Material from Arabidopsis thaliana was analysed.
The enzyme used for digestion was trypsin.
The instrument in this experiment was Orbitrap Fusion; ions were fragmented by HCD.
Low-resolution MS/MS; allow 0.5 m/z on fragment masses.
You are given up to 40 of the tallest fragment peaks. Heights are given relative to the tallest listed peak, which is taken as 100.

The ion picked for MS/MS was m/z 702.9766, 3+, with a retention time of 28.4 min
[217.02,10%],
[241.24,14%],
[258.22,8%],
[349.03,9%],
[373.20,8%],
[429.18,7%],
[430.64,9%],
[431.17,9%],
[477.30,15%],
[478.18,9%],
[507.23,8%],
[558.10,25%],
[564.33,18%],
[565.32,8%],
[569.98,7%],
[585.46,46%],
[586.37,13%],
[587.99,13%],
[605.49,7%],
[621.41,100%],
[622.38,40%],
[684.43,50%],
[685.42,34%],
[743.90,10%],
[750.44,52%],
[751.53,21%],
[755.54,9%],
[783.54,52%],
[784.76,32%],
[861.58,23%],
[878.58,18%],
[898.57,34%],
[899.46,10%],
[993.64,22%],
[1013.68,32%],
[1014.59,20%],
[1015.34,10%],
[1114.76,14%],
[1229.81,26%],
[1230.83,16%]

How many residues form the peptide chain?
The peptide has 19 residues.

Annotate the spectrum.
{"b2-NH3": 241.24, "b2": 258.22, "y3-NH3": 373.20, "y4": 477.30, "b9++": 507.23, "b10++": 558.10, "y5": 564.33, "y5 M+1": 565.32, "b5": 585.46, "b5 M+1": 586.37, "y11++": 605.49, "y6": 621.41, "y6 M+1": 622.38, "b6": 684.43, "b13++": 743.90, "y7": 750.44, "y7 M+1": 751.53, "a7": 755.54, "b7": 783.54, "y8-NH3": 861.58, "y8": 878.58, "b8": 898.57, "b8 M+1": 899.46, "y9": 993.64, "b9": 1013.68, "b9 M+1": 1014.59, "b10": 1114.76, "b11": 1229.81, "b11 M+1": 1230.83}

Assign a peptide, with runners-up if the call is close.
- TRPDDVVDDTDQEGSSTNR [0.99]

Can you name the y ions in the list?
y4, y5, y6, y7, y8, y9 and y11.

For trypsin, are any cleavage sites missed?
Zero.